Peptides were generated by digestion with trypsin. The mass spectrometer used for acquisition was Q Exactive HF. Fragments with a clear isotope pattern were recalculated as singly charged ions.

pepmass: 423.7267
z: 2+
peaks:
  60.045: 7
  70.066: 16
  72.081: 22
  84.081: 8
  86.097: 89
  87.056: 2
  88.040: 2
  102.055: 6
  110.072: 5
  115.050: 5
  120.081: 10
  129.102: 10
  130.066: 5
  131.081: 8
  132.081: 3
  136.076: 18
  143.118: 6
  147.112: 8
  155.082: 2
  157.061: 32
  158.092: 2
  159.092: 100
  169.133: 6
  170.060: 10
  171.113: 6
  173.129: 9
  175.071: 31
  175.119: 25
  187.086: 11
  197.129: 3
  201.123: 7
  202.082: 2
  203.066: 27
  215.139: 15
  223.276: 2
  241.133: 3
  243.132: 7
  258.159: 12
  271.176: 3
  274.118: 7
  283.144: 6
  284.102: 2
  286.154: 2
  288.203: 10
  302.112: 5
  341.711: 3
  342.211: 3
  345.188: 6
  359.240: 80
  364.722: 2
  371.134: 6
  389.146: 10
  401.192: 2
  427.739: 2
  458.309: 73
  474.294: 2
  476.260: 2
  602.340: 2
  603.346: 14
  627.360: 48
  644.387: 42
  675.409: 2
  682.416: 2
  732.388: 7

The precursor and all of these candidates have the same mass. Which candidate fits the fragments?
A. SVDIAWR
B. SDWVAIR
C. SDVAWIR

SDWVAIR, listed as B. The number of matched b and y ions is 1 for A, 7 for B and 4 for C.

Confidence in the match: 99%
Explained peaks:
mz,ion
60.045,a1
72.081,immonium V
86.097,immonium L/I
88.040,immonium D
143.118,int(VA-28)
158.092,y1-17
159.092,immonium W
171.113,int(VA)
175.071,a2
175.119,y1
203.066,b2
258.159,int(WV-28)
271.176,y2-17
274.118,int(DW-28)
286.154,int(WV)
288.203,y2
302.112,int(DW)
342.211,y3-17
359.240,y3
371.134,b3-18
389.146,b3
458.309,y4
627.360,y5-17
644.387,y5